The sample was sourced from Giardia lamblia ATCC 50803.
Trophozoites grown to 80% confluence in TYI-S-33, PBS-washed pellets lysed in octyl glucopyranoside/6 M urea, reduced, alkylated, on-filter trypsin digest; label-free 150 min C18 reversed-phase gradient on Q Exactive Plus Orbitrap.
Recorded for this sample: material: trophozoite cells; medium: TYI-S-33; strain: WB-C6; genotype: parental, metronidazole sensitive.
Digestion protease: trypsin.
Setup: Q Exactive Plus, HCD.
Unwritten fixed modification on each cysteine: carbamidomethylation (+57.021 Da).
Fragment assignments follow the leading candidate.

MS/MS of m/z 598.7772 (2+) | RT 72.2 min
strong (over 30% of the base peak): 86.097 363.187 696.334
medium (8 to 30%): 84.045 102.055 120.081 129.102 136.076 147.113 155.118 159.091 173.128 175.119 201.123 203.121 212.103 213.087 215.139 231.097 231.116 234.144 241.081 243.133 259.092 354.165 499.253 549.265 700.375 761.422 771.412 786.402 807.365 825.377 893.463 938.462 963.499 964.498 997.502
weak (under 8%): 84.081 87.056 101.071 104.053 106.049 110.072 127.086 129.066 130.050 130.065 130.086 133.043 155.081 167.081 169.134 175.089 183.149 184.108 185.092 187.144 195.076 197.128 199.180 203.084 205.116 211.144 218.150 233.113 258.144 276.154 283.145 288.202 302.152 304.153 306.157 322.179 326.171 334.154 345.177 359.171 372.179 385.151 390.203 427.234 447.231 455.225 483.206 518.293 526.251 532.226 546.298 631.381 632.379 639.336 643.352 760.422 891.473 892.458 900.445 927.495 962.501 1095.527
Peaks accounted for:
147.113 y1 +K
276.154 y2 +E
363.187 y3 +S
549.265 y4 +W
696.334 y5 +F
825.377 y6 +E
938.462 y7 +L
259.092 b2 +EE
372.179 b3 +L
129.102 y1-H2O
130.086 y1-NH3
258.144 y2-H2O
345.177 y3-H2O
807.365 y6-H2O
241.081 b2-H2O
354.165 b3-H2O
483.206 b4-H2O
102.055 a1
231.097 a2
390.203 internal-LEF
84.045 Imm-E-H2O
84.081 Imm-K-NH3
86.097 Imm-L/I
120.081 Imm-F
159.091 Imm-W
Suggested sequence: EELEFWSEK, 99%
Modifications: none
Elemental formula: C55H77N11O19
Theoretical neutral mass: 1195.5397 Da
Precursor error: +0.1 ppm
Share of listed intensity explained: 43%
Bonds covered: 7 of 8
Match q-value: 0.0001
Protein: AP complex subunit beta (GL50803_0021423, A8B9U8)
Species: Giardia intestinalis
Order not shown by the fragments: none
Apparently also in the isolation window: ETPIVGCLGVAGPVTNGR/3 at m/z 599.65, with y1 175.119, y4 447.231, y5 546.298, y6 643.352, y7 700.375, y8 771.412, y10 927.495